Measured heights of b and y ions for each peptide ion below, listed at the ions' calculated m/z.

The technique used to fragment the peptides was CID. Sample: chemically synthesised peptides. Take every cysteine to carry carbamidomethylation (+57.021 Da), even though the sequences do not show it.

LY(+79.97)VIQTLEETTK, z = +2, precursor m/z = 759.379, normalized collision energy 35
248.160	2	y_2
349.208	10	y_3
357.121	57	b_2
456.189	83	b_3
478.251	19	y_4
569.273	65	b_4
607.293	43	y_5
697.332	41	b_5
702.837	4	y_11++
720.377	38	y_6
798.380	14	b_6
821.425	99	y_7
911.464	13	b_7
949.484	100	y_8
1040.506	12	b_8
1062.568	54	y_9
1161.636	48	y_10
1169.549	8	b_9
1270.597	3	b_10
1371.644	1	b_11
1404.666	2	y_11

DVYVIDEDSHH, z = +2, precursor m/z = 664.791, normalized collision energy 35
215.103	4	b_2
378.166	42	b_3
380.168	4	y_3
426.678	5	y_7++
476.212	5	y_8++
477.234	34	b_4
495.195	10	y_4
557.744	59	y_9++
590.318	15	b_5
607.278	6	y_10++
624.237	14	y_5
705.345	2	b_6
739.264	60	y_6
834.388	6	b_7
852.348	100	y_7
951.417	34	y_8
1114.480	14	y_9
1173.506	3	b_10

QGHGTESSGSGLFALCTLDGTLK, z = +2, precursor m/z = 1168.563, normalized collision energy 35
418.266	44	y_4
533.293	10	y_5
549.744	2	b_12++
646.377	8	y_6
704.879	2	y_13++
715.339	2	b_15++
747.425	17	y_7
748.395	4	y_14++
841.344	6	b_9
863.938	4	y_17++
907.455	44	y_8
928.375	6	b_10
959.934	2	b_19++
985.397	4	b_11
988.444	4	b_20++
1007.494	12	y_20++
1020.539	37	y_9
1076.023	100	y_21++
1091.577	46	y_10
1095.510	10	b_22++
1098.481	8	b_12
1104.534	19	y_22++
1238.645	38	y_11
1245.549	10	b_13
1316.587	8	b_14
1351.729	8	y_12
1408.750	25	y_13
1429.671	8	b_15
1495.782	12	y_14
1552.804	19	y_15
1589.701	4	b_16
1639.836	17	y_16
1690.749	2	b_17
1726.868	27	y_17
1855.911	6	y_18
1918.860	10	b_19
1956.958	4	y_19

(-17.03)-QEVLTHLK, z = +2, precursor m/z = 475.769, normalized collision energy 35
147.113	4	y_1
241.082	3	b_2
260.197	13	y_2
306.197	5	y_5++
340.150	35	b_3
355.732	20	y_6++
397.256	30	y_3
402.716	1	b_7++
453.234	11	b_4
498.303	100	y_4
554.282	11	b_5
611.388	52	y_5
691.341	12	b_6
710.456	6	y_6
804.425	15	b_7

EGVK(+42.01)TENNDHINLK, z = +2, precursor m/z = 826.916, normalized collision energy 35
260.197	18	y_2
286.140	13	b_3
374.240	48	y_3
400.693	6	b_7++
427.230	3	y_7++
456.245	17	b_4
457.714	6	b_8++
484.251	4	y_8++
487.324	37	y_4
515.228	6	b_9++
548.773	7	y_9++
557.293	3	b_5
583.757	4	b_10++
599.297	17	y_10++
624.383	58	y_5
640.299	9	b_11++
684.349	65	y_11++
686.336	10	b_6
697.321	34	b_12++
733.884	27	y_12++
739.410	36	y_6
753.863	39	b_13++
762.394	95	y_13++
800.378	50	b_7
853.453	33	y_7
914.421	6	b_8
967.496	50	y_8
1029.448	18	b_9
1096.538	71	y_9
1166.507	29	b_10
1197.586	100	y_10
1279.591	40	b_11
1367.691	8	y_11
1393.634	14	b_12
1466.760	1	y_12
1506.718	16	b_13
1523.781	2	y_13